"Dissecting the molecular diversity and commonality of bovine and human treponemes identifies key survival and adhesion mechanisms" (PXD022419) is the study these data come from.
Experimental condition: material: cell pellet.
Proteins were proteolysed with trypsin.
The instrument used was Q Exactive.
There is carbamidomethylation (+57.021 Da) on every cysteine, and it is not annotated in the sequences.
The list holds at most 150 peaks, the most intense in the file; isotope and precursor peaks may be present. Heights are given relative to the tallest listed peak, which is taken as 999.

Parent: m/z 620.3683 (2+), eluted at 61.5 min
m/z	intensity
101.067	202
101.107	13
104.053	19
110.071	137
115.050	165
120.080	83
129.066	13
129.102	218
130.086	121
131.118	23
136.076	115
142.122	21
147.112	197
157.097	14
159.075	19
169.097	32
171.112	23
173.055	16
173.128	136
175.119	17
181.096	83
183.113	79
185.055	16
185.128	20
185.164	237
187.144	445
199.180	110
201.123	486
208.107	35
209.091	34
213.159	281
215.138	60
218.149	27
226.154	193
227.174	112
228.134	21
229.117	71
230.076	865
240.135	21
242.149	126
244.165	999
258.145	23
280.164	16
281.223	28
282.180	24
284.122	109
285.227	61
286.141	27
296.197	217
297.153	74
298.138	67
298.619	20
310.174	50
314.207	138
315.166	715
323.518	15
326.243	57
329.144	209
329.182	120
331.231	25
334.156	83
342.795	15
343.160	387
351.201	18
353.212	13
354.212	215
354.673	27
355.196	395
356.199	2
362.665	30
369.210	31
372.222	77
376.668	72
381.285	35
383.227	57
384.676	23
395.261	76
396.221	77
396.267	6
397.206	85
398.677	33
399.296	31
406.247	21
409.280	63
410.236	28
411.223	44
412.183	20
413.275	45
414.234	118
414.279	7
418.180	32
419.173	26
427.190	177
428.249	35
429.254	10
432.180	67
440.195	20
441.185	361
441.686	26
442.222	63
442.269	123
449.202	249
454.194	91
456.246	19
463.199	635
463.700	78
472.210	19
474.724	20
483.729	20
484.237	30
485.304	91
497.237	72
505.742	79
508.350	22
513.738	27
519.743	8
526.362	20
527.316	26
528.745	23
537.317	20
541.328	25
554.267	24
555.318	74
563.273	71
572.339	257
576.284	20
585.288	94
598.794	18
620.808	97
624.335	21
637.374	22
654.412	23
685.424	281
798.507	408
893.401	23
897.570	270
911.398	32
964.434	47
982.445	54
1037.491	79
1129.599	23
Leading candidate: GGDIVLLSLQPK
Assignment confidence: 0.99
PTMs: none | Calculated mass: 1238.7234 Da | Mass error: -1.1 ppm | Matched intensity: 47% | Backbone bonds with an ion: 10 of 11 | From protein: Anti-sigma factor antagonist (HMPREF9195_00837, A0AA87TFB8) | Precursor neutral mass: 1238.722 Da | Residues whose order the peaks leave open: none
Matched peaks:
y2 244.165
b3 230.076
a4 315.166
y7 798.507
y3-NH3 355.196
b4 343.160
y6 685.424
y8 897.570
y5 572.339
y1-H2O 129.102
internal-LLS-H2O 296.197
y3-H2O 354.212
y1 147.112
y2-H2O 226.154
b2 115.050
internal-LLS 314.207
y1-NH3 130.086
internal-SLQ 329.182
a5 414.234
y4 485.304
y3 372.222
b6 555.318
b5 442.222
internal-IVL 326.243
internal-VLLS 413.275
internal-GDI 286.141
a6 527.316
K immonium 101.107
internal-VLLS isotope 414.279
y3-NH3 isotope 356.199